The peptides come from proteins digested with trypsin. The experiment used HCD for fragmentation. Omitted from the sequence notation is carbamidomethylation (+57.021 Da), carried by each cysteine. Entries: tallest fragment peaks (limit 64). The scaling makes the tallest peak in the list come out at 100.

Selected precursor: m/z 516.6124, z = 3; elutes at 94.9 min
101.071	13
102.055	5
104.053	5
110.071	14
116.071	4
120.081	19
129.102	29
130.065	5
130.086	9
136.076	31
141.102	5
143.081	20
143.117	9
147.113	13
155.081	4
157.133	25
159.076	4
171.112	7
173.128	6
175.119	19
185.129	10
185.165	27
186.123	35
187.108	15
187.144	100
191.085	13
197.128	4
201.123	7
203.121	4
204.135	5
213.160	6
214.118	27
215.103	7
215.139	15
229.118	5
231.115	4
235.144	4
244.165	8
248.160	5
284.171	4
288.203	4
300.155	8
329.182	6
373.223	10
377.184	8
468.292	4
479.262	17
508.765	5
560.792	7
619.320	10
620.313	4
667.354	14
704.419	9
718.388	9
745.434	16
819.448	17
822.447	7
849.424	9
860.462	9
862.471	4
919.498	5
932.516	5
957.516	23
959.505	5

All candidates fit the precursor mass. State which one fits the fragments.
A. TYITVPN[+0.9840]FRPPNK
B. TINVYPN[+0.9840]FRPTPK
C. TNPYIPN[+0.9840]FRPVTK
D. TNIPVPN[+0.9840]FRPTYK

Answer: B

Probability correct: 0.99
Peaks accounted for: 120.081 [imm(F)], 129.102 [y1-H2O], 130.086 [y1-NH3], 136.076 [imm(Y)], 147.113 [y1], 187.144 [a2], 197.128 [b2-H2O], 215.139 [b2], 244.165 [y2], 329.182 [b3], 373.223 [y6++], 377.184 [int NVY], 479.262 [y8++], 560.792 [y9++], 667.354 [y11++], 745.434 [y6], 860.462 [y7], 957.516 [y8]